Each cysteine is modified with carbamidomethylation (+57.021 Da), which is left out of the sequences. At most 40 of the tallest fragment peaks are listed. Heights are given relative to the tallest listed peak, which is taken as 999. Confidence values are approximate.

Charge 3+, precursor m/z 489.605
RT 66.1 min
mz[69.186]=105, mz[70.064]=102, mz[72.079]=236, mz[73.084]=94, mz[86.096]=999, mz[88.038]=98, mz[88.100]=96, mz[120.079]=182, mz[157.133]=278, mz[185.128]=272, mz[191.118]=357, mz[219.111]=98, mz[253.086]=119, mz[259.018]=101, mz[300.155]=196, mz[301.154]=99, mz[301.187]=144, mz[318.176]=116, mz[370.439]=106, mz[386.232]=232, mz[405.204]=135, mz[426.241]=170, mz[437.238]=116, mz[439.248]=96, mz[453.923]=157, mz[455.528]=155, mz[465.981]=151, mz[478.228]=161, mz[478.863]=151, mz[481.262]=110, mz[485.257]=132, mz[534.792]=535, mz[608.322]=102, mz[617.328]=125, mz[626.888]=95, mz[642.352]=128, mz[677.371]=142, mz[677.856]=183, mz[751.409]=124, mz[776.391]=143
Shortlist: {"IADVFAVDIHPAAK": "90%"}
Molecular formula: C68H107N17O19
Bond coverage: 5 of 13
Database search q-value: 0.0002
Measured neutral mass: 1465.793 Da
Explained peaks: 70.064 is P immonium, 72.079 is V immonium, 86.096 is L/I immonium, 88.038 is D immonium, 120.079 is F immonium, 157.133 is a2, 185.128 is b2, 191.118 is FA-CO internal, 219.111 is FA internal, 300.155 is b3, 534.792 is y10++, 617.328 is b6, 751.409 is y7

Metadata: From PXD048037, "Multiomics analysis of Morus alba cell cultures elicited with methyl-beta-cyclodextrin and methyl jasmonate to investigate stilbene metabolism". The specimen is from Morus alba. Recorded for this sample: material: suspension culture cells; extract: total protein, phenol extraction, tryptic digest. Peptides were produced with trypsin as the protease. Mass spectrometer: 6550 iFunnel Q-TOF LC/MS. Fragmentation method: CID.